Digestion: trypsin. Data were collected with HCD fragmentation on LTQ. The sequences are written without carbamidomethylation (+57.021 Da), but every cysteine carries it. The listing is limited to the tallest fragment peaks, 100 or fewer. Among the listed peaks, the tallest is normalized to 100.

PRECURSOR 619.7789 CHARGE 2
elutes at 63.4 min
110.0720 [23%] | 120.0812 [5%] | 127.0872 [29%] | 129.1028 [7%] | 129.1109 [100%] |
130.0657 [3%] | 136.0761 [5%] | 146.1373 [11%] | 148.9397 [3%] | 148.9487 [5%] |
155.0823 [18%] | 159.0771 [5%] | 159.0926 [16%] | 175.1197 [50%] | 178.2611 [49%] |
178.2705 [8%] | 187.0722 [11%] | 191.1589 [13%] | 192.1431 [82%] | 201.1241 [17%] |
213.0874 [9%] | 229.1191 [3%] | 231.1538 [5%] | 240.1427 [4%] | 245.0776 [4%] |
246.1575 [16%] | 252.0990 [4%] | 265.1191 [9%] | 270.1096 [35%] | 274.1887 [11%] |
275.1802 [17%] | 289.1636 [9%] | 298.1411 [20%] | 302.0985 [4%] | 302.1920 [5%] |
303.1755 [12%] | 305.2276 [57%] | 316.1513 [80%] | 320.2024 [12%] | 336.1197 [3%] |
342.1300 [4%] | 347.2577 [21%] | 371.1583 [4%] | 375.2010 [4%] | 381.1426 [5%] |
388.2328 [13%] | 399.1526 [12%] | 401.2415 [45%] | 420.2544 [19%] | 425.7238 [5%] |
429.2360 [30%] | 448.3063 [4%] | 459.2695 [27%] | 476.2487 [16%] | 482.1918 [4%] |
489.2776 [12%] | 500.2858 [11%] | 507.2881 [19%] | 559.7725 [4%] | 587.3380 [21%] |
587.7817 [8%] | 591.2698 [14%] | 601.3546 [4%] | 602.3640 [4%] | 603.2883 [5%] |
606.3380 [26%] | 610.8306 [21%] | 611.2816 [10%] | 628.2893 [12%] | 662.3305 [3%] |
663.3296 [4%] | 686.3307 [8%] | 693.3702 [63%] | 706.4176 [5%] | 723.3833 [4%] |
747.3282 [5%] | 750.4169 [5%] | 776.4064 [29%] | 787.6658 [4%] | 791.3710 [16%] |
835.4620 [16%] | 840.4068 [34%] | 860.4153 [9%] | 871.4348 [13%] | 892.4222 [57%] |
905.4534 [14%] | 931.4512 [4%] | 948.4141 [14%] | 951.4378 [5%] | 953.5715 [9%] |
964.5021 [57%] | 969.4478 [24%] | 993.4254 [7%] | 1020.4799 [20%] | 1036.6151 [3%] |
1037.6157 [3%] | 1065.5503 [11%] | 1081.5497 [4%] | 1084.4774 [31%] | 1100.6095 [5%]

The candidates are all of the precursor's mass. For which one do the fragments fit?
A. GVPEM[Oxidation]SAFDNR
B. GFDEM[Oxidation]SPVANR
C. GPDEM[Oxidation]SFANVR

C fits best. Count of matched b and y ions: 3 for A, 4 for B and 13 for C.

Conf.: 0.99
Fragment ions:
120.0812: Imm-F
127.0872: a_2
155.0823: b_2
175.1197: y_1
252.0990: b_3-H2O
270.1096: b_3
274.1887: y_2
342.1300: PDE internal
371.1583: a_4
381.1426: b_4-H2O
388.2328: y_3
399.1526: b_4
459.2695: y_4
482.1918: b_5-CH4SO
587.7817: p-CH4SO^2
591.2698: y_10^2
606.3380: y_5
693.3702: y_6
776.4064: y_7-CH4SO
840.4068: y_7
905.4534: y_8-CH4SO
951.4378: y_8-H2O
969.4478: y_8
1020.4799: y_9-CH4SO
1084.4774: y_9